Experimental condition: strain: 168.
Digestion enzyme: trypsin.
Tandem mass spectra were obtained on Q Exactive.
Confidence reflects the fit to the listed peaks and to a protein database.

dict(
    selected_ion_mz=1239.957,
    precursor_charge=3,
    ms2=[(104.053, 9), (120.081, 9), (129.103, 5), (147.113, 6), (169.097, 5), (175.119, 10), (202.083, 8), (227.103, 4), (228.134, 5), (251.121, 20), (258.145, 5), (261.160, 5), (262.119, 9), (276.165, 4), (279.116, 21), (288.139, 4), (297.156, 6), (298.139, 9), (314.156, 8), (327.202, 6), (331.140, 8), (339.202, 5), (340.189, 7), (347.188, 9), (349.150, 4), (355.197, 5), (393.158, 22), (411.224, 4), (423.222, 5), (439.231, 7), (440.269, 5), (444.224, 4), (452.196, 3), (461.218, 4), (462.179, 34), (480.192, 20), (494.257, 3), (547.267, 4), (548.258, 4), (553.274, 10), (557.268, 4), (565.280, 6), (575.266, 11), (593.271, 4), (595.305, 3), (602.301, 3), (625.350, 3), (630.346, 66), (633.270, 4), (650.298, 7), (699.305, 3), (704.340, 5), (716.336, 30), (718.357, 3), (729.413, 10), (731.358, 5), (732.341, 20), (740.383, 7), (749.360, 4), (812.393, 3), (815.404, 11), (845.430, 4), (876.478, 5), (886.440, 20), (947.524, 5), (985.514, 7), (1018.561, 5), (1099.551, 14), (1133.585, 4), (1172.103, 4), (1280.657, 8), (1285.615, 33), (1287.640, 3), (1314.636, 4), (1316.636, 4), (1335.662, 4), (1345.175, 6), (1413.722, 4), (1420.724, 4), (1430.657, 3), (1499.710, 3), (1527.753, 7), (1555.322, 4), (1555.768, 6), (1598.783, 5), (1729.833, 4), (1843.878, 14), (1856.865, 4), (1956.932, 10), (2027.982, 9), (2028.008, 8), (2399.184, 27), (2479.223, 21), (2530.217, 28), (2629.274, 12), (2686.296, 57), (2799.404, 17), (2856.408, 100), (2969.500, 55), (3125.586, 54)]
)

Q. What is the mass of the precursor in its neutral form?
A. Mass (neutral) 3716.849 Da, computed as (m/z − 1.00728) × 3.

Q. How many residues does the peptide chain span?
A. Length: 35 residues.

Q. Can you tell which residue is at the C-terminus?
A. That is arginine (R).

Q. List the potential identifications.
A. MFNSIGVIGLGVMGSNIALNMANKGENVAVYNYTR
Confidence: very strong, 99%
Other contenders: -

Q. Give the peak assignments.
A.
  104.053 immonium M
  120.081 immonium F
  175.119 y1
  202.083 internal-NS
  228.134 internal-NI
  251.121 a2
  258.145 internal-SIG
  262.119 internal-FN
  276.165 y2
  279.116 b2
  288.139 internal-GVM
  327.202 internal-GVIG
  331.140 internal-FNS-H2O
  349.150 internal-FNS
  393.158 b3
  439.231 y3
  452.196 a4
  462.179 b4-H2O
  480.192 b4
  553.274 y4
  565.280 a5
  575.266 b5-H2O
  593.271 b5
  633.270 b6-NH3
  650.298 b6
  699.305 y5-NH3
  716.336 y5
  731.358 b7-H2O
  732.341 b7-NH3
  749.360 b7
  815.404 y6
  845.430 b8-NH3
  886.440 y7
  985.514 y8
  1099.551 y9
  1285.615 y11
  1413.722 y12
  1527.753 y13
  1598.783 y14
  1729.833 y15
  1843.878 y16
  2028.008 y18
  2399.184 y22
  2530.217 y23
  2629.274 y24
  2686.296 y25
  2799.404 y26
  2856.408 y27
  2969.500 y28
  3125.586 y30